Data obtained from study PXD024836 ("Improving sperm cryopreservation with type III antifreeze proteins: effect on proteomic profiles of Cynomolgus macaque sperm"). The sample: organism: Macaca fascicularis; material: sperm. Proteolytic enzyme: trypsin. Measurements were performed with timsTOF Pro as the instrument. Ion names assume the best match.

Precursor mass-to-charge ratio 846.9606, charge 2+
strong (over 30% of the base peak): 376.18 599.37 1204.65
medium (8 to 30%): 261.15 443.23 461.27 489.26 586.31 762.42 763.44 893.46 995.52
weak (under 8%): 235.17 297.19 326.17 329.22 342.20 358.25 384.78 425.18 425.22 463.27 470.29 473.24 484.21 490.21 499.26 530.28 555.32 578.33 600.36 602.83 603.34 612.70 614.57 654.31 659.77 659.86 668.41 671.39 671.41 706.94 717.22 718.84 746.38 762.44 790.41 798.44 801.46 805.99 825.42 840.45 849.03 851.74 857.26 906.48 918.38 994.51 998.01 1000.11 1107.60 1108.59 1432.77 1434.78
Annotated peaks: 599.37 (y(5)), 762.42 (y(6)), 893.46 (y(7)), 994.51 (y(8)), 1107.60 (y(9)), 1204.65 (y(10)), 602.83 (y(10)^2+), 790.41 (y(13)^2+), 261.15 (b(2)), 376.18 (b(3)), 489.26 (b(4)), 586.31 (b(5)), 461.27 (a(4)), 326.17 (DLP internal), 443.23 (PITM internal), 473.24 (FDLP internal)
What it could be: {"LFDLPITMYPELLK": "possible", "LFDLPITMYPELIK": "possible"}
Observed mass: 1691.907 Da